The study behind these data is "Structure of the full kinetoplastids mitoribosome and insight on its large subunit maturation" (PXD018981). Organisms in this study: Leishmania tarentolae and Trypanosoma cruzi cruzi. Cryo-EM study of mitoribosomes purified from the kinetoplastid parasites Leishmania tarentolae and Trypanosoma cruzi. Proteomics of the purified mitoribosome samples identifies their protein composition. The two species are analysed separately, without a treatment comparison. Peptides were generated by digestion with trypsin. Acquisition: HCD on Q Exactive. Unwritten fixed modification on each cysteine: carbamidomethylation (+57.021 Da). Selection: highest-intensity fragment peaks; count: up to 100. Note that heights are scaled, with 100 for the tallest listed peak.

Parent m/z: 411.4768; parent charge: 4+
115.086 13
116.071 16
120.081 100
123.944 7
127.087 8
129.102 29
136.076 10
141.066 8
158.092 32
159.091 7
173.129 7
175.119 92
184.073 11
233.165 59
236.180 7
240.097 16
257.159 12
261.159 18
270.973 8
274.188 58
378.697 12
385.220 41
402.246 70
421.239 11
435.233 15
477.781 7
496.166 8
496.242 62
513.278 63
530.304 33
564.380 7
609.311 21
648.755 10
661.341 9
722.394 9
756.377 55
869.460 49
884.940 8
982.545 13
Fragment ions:
ion	m/z
F immonium	120.081
y(1)	175.119
y(3)	402.246
y(4)-NH3	513.278
a(2)	233.165
y(2)	274.188
b(6)	756.377
b(7)	869.460
y(3)-NH3	385.220
y(4)	530.304
y(1)-NH3	158.092
b(2)	261.159
b(7)++	435.233
b(8)	982.545
b(6)++	378.697
y(2)-NH3	257.159
y(5)	661.341
Top candidate: FISRHDLIMQQVR, 99%
Modified residues: none
Chemical formula: C72H119N23O19S
Precursor mass error: +0.5 ppm
Share of listed intensity explained: 72%
Bond coverage: 8 of 12
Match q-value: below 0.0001
Protein match: Mitochondrial RNA binding complex 1 subunit (LtaPh_2119400, A0A640KLW5)
Residues: 269-281
Organism: Leishmania tarentolae
Neutral mass: 1641.878 Da